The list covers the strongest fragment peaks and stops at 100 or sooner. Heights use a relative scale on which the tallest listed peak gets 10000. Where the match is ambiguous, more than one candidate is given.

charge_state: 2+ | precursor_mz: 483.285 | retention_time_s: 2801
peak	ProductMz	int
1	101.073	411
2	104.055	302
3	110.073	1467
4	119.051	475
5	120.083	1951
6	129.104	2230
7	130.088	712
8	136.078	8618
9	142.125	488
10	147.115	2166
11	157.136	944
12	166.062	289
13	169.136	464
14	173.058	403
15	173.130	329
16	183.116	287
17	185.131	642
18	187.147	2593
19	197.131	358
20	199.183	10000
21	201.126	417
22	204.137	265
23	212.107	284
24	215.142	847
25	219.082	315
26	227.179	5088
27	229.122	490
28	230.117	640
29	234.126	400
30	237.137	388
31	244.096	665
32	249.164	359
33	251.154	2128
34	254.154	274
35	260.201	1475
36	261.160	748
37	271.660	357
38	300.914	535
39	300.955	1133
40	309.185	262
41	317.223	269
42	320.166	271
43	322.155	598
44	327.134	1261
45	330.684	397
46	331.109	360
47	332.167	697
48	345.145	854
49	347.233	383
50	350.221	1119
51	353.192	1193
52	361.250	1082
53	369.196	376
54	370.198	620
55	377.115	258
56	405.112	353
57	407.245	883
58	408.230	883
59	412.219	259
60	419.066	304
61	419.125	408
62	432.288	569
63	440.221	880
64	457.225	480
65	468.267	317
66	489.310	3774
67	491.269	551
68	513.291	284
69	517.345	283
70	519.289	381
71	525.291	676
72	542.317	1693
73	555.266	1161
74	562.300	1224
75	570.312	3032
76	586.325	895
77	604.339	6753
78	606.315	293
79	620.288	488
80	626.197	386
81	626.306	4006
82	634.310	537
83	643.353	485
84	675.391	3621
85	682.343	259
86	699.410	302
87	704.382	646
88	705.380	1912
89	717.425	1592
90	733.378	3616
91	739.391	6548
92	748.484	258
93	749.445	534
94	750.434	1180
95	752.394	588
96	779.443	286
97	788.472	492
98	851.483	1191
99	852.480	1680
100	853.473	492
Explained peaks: 104.055 -> imm(M); 120.083 -> imm(F); 129.104 -> y1-H2O; 130.088 -> y1-NH3; 147.115 -> y1; 199.183 -> a2; 227.179 -> b2; 261.160 -> y2; 332.167 -> IAM[Oxidation] internal; 370.198 -> y6^2; 408.230 -> y3; 491.269 -> y4-CH4SO; 555.266 -> y4; 626.306 -> y5; 675.391 -> y6-CH4SO; 739.391 -> y6; 852.480 -> y7
Candidate: LLIAM[Oxidation]FNK (confidence 99%)
Theoretical neutral mass: 964.5416 Da | Backbone bonds with an ion: 7 of 7 | Species: Brochothrix thermosphacta | Measured neutral mass: 964.555 Da

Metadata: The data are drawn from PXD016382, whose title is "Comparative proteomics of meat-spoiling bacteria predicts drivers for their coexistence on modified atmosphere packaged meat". Experimental condition: material: bacterial cells; medium: meat simulation medium; time: exponential growth phase. Digestion was done with trypsin. MS instrument: Q Exactive HF-X | fragmentation: HCD.